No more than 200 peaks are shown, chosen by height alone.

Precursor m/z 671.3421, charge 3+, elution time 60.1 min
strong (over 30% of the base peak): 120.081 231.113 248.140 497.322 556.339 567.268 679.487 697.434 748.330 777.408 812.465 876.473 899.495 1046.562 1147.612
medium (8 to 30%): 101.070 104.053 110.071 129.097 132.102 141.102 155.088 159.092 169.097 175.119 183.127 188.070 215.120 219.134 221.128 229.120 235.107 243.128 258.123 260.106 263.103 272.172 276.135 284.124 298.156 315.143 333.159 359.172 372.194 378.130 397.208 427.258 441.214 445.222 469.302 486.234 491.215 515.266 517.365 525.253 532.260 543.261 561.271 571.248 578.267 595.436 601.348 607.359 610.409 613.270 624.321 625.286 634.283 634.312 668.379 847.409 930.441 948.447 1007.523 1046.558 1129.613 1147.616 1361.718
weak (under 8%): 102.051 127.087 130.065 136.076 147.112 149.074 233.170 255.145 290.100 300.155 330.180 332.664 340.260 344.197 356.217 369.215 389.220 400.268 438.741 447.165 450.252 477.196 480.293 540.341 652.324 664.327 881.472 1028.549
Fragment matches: {"101.070": "a1", "120.081": "imm F", "175.119": "y1", "229.120": "LD internal", "235.107": "FS internal", "248.140": "a2", "255.145": "y2-NH3", "258.123": "b2-H2O", "263.103": "DF internal", "272.172": "y2", "276.135": "b2", "290.100": "SDS internal", "372.194": "b3-NH3", "378.130": "DFD internal", "389.220": "b3", "400.268": "y3", "450.252": "y8++", "477.196": "DFDV internal", "480.293": "y4-NH3", "486.234": "b4-H2O", "491.215": "LDFD internal", "497.322": "y4", "515.266": "y9-NH3++", "610.409": "y5", "634.283": "b5-NH3", "697.434": "y6", "748.330": "b6-H2O", "812.465": "y7", "847.409": "b7-H2O", "899.495": "y8", "948.447": "b8-H2O", "1028.549": "y9-H2O", "1046.562": "y9", "1129.613": "y10-H2O", "1147.612": "y10", "1361.718": "y12"}
Leading candidate: QFLDFDVTFSDSLPKPR 99%
Formula: C93H138N22O28 | Theoretical neutral mass: 2011.0051 Da | Precursor mass error: -0.3 ppm | Intensity explained: 48% | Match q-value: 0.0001 | Neutral mass: 2011.004 Da

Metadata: The sample was digested using trypsin.